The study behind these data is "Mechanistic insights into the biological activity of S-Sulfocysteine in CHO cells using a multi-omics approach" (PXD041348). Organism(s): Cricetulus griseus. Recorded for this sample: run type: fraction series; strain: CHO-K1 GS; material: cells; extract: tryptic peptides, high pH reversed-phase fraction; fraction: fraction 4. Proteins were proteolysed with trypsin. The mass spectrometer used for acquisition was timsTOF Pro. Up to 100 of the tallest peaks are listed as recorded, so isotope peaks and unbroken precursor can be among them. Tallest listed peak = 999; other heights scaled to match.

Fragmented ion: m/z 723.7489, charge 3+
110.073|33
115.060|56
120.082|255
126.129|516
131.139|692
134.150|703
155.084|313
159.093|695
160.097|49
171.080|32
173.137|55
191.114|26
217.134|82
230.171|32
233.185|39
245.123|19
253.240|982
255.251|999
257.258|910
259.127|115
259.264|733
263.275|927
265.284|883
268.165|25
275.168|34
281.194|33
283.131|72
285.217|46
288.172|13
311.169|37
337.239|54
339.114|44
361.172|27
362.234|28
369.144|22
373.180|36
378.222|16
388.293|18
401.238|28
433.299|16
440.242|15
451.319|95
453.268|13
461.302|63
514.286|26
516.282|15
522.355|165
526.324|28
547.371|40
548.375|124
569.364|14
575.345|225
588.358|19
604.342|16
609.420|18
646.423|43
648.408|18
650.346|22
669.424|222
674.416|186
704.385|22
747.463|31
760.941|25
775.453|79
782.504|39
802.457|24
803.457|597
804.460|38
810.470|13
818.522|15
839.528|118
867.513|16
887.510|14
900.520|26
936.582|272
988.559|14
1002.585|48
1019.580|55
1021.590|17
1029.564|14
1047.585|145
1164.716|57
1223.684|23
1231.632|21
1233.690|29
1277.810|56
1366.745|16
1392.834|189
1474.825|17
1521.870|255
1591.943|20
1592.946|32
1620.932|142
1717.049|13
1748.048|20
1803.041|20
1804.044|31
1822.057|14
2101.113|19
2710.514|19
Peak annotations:
y1 +K(+304.21) 451.319
y2 +A 522.355
y3 +F 669.424
y4 +L 782.504
y5 +G 839.528
y6 +P 936.582
b1 +(+304.21)-G 362.234
b2 +V 461.302
b3 +N 575.345
b4 +V 674.416
b5 +E 803.457
b6 +P 900.520
b7 +F 1047.585
b7-H2O 1029.564
a4 646.423
a7 1019.580
int PGL 268.165
immonium F 120.082
immonium W 159.093
reporter 126.129
reporter 131.139
reporter 134.150
immonium W 13C 160.097
b5 13C 804.460
Ranked matches:
1. (+304.21)-GVNVEPFWPGLFAK(+304.21), very strong, 99%
Chemical formula: C93[13C]14H159N19[15N]4O24; Calculated mass: 2168.2279 Da; Share of listed intensity explained: 38%; Bond coverage: 13 of 13; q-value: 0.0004; Precursor neutral mass: 2168.225 Da